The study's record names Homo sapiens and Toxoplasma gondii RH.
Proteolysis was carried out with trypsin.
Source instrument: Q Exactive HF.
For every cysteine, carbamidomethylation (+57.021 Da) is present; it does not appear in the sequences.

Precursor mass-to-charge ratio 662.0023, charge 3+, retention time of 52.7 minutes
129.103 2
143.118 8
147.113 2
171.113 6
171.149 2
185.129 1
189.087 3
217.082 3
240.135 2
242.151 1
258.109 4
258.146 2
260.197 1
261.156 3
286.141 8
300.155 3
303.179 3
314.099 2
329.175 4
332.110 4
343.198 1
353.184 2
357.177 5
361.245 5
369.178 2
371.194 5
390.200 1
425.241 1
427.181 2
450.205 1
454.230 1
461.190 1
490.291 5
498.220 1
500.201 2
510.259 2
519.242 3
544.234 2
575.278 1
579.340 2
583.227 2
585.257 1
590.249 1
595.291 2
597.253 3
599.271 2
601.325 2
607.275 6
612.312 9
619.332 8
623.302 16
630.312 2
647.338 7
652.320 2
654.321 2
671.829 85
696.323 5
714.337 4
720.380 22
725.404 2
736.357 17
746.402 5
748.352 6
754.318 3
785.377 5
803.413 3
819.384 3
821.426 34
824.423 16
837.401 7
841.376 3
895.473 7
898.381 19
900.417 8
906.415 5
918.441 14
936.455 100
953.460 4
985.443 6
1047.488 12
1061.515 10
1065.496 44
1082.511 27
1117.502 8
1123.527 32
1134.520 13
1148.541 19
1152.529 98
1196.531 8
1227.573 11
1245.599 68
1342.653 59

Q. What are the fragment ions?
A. 129.103 = y1-H2O; 143.118 = a2; 147.113 = y1; 171.113 = b2; 258.109 = int(ADA); 258.146 = a3; 261.156 = y2; 286.141 = b3; 300.155 = int(DAL); 357.177 = b4; 371.194 = int(ADAL); 390.200 = y3; 500.201 = int(PSGEE); 519.242 = y4; 597.253 = int(PPSGEE); 599.271 = int(PSGEEV); 623.302 = y11++; 630.312 = y5-NH3; 647.338 = y5; 671.829 = y12++; 746.402 = y6; 1061.515 = y9; 1148.541 = y10; 1245.599 = y11; 1342.653 = y12

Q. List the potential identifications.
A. VADALATPPSGEEVKEENK
Assignment confidence: 0.99

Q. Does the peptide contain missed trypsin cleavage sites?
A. Count: 1. Location: after K15.